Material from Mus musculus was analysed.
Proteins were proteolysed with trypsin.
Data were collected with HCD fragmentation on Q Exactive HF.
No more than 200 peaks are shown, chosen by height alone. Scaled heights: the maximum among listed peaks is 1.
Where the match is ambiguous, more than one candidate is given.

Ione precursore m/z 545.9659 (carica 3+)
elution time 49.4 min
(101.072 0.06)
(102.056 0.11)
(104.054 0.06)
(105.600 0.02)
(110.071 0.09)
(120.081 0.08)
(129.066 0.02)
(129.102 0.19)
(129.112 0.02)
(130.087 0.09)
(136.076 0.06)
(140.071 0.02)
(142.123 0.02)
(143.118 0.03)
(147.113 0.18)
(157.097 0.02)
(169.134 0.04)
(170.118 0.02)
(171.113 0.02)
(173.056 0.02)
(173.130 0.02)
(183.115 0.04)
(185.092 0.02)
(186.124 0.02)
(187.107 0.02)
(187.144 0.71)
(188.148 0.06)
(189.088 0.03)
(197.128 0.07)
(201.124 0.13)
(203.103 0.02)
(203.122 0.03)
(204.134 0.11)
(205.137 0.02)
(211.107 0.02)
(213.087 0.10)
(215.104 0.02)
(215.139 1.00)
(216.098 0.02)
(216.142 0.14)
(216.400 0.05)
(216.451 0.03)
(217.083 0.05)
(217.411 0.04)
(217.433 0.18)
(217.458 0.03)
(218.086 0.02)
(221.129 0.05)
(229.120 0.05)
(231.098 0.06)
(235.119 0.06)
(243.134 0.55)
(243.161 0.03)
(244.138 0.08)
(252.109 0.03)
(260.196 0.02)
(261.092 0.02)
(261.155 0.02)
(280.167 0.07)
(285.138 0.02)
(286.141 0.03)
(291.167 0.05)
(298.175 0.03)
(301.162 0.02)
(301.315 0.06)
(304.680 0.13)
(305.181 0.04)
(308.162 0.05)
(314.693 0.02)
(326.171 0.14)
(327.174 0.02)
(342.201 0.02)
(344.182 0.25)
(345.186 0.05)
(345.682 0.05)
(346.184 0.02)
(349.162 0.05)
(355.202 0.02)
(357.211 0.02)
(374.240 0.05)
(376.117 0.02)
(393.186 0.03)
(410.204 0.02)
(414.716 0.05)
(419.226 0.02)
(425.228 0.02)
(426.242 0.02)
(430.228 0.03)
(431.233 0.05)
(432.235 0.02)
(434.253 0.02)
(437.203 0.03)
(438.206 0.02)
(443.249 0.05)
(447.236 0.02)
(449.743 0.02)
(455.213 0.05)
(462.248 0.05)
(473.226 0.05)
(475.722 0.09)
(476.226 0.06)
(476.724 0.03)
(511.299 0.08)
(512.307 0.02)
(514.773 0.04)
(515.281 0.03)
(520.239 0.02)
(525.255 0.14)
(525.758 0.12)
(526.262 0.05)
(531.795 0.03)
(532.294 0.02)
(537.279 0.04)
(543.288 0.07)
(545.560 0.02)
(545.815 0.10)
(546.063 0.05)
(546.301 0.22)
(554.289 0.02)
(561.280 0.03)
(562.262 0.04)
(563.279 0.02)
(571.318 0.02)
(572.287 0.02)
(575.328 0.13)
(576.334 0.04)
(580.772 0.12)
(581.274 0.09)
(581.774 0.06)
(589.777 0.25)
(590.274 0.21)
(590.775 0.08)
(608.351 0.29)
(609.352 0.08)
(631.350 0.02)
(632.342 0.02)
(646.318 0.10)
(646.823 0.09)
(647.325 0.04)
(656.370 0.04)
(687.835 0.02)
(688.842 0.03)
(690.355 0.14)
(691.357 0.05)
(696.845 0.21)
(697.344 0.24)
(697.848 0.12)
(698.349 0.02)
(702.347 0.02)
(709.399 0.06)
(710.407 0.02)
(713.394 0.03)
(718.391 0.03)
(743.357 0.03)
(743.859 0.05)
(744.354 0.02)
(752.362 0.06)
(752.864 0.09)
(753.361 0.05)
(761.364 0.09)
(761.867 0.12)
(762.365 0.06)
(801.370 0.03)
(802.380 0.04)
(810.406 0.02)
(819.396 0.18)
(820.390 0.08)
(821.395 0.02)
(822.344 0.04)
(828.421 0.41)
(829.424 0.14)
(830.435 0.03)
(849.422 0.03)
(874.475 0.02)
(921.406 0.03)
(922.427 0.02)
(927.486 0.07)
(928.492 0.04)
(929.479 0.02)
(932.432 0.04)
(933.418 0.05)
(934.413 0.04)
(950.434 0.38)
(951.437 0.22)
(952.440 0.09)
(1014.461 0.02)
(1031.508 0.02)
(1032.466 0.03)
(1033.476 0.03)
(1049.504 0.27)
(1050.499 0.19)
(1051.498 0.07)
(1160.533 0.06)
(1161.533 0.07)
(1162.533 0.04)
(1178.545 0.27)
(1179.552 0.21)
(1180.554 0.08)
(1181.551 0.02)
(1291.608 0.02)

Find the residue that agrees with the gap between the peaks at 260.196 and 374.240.
The residue matching the gap of 114.044 is asparagine (N), residue mass 114.043.

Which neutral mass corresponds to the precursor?
From (m/z − 1.00728) × 3 we get 1634.876 Da.

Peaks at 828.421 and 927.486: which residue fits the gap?
With a residue mass of 99.068, valine (V) matches the gap of 99.065.

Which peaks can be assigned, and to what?
147.113 y1, 260.196 y2, 374.240 y3, 511.299 y4, 608.351 y5, 304.680 y5²⁺, 709.399 y6, 355.202 y6²⁺, 462.248 y8²⁺, 301.162 b3, 543.288 b5, 656.370 b6, 713.394 b7, 828.421 b8, 414.716 b8²⁺, 927.486 b9, 514.773 b10²⁺, 688.842 b13²⁺, 129.102 y1-H2O, 130.087 y1-NH3, 357.211 y3-NH3, 810.406 b8-H2O, 554.289 b11-H2O²⁺, 102.056 immonium E, 110.071 immonium H, 129.112 immonium R, 305.181 y5²⁺ 13C, 512.307 y4 13C, 609.352 y5 13C, 710.407 y6 13C, 829.424 b8 13C, 928.492 b9 13C

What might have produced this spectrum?
GSRIELGDVTPHNIK, probability 0.99

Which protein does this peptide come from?
N-alpha-acetyltransferase 50 (Naa50, Q6PGB6), residues 3 to 17.